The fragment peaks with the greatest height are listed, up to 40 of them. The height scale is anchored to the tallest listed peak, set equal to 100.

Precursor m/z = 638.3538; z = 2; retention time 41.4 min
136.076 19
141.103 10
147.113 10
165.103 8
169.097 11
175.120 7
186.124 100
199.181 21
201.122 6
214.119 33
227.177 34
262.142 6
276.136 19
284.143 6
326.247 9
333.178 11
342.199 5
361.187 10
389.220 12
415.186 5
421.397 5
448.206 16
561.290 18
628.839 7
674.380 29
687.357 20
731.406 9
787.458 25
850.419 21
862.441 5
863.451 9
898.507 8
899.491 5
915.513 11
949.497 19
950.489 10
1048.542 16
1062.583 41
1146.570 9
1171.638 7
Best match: NVFQILLDADK
Estimated probability: 99%
PTMs: none
Elemental formula: C58H94N14O18
Calculated monoisotopic mass: 1274.6871 Da
Explained intensity: 64%
Neutral mass: 1274.693 Da
Order taken from the database: N1-V2
Marked peaks:
ion	m/z
y1 +K	147.113
y2 +D	262.142
y3 +A	333.178
y4 +D	448.206
y5 +L	561.290
y6 +L	674.380
y7 +I	787.458
y8 +Q	915.513
y9 +F	1062.583
b2 +NV	214.119
b3 +F	361.187
a2	186.124
internal IL-28	199.181
internal IL	227.177
internal FQ	276.136
internal FQI	389.220
internal LDAD	415.186

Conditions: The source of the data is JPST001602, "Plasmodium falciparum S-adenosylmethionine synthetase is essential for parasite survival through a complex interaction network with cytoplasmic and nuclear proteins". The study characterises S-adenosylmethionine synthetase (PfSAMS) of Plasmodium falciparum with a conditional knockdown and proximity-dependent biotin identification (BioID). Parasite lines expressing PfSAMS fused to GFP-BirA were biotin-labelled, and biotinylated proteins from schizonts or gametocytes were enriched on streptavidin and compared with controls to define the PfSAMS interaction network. Conditions of this sample: organism: Plasmodium falciparum; strain: NF54; extract: streptavidin pull-down of biotinylated proteins; method: nanoLC-MS/MS Orbitrap Exploris 480 DDA positive mode. Proteolysis: trypsin. Peptides were fragmented with HCD.